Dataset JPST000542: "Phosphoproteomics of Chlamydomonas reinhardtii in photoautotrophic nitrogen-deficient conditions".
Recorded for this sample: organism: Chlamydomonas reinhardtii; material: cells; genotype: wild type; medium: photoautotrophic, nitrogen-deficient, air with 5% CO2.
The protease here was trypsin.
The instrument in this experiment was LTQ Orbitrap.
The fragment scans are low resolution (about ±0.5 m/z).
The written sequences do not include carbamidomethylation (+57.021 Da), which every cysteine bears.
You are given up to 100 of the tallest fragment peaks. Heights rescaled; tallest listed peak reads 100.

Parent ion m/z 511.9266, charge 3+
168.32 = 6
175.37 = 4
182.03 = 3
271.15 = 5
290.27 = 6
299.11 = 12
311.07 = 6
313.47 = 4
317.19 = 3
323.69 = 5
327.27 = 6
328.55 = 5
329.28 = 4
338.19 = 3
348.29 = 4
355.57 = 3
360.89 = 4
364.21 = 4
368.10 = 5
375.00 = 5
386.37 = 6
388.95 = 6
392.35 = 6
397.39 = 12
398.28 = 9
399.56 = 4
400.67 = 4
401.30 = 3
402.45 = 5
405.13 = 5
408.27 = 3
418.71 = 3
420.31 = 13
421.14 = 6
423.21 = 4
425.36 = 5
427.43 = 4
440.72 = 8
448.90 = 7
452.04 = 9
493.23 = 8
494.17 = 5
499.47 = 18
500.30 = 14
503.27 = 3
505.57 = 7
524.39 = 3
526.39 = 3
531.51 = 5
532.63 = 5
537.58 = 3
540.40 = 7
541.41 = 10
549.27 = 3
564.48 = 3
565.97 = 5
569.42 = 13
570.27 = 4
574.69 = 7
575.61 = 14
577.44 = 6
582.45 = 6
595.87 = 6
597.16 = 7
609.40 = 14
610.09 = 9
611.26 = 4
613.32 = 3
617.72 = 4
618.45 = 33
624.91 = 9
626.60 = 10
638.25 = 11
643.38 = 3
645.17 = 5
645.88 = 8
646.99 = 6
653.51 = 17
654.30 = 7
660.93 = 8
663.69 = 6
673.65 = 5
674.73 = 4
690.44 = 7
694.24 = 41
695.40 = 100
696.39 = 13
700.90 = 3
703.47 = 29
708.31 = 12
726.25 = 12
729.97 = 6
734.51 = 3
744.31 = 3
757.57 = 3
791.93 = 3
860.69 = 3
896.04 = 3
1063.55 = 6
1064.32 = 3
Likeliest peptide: GAGLSPVGSIGS[+79.9663]PGGLK, very strong
Mods: phosphorylation on S12; Elemental formula: C63H109N18O24P; Calculated monoisotopic mass: 1532.7600 Da; Precursor error: -1.3 ppm; Intensity explained: 38%; Cleavages seen: 8 of 16; Measured neutral mass: 1532.758 Da
Fragment ions: 695.40 [y7]; 694.24 [b16++]; 618.45 [y13++]; 703.47 [y15++]; 609.40 [b14++ or y13-H2O++]; 569.42 [y13-H3PO4++]; 696.39 [y7 isotope]; 420.31 [b10++]; 708.31 [b9-H2O]; 726.25 [b9]; 638.25 [y6]; 540.40 [y6-H3PO4]; 1063.55 [b12]; 317.19 [y3]